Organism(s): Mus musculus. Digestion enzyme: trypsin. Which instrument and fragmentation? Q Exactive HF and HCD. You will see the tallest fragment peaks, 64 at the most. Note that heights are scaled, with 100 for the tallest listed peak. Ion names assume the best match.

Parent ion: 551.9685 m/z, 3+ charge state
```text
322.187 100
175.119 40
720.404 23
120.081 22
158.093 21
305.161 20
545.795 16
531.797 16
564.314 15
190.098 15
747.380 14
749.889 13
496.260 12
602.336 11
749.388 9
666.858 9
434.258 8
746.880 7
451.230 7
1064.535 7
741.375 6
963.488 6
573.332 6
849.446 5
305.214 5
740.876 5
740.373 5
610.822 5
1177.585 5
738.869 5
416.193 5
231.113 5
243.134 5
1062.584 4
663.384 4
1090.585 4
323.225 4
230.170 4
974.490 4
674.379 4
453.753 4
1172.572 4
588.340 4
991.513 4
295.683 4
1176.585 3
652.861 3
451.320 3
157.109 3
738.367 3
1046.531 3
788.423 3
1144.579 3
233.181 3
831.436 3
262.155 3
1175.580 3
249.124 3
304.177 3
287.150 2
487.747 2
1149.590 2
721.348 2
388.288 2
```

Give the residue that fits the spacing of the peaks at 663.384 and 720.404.
The gap is 57.020, which matches glycine (G), residue mass 57.021.

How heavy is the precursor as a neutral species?
1652.884 Da, obtained as 3 × (m/z − 1.00728).

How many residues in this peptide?
It contains 11 residues.

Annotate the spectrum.
120.081 [immonium F]; 157.109 [y1-H2O]; 158.093 [y1-NH3]; 175.119 [y1]; 243.134 [int(IE)]; 295.683 [b2(2+)]; 304.177 [y2-H2O]; 305.161 [y2-NH3]; 305.214 [tag ion]; 322.187 [y2]; 434.258 [b1]; 451.230 [y3]; 487.747 [b6-NH3(2+)]; 496.260 [b6(2+)]; 545.795 [b7(2+)]; 564.314 [y4]; 573.332 [b2-NH3]; 602.336 [b8(2+)]; 610.822 [y10(2+)]; 663.384 [y5]; 666.858 [b9(2+)]; 674.379 [b3-NH3]; 720.404 [y6]; 788.423 [b4-NH3]; 831.436 [y7-H2O]; 849.446 [y7]; 963.488 [y8]; 974.490 [b6-NH3]; 991.513 [b6]; 1046.531 [y9-H2O]; 1062.584 [a7]; 1064.535 [y9]; 1090.585 [b7]

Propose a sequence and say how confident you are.
(+304.21)-ERTNEGVIEFR (0.99)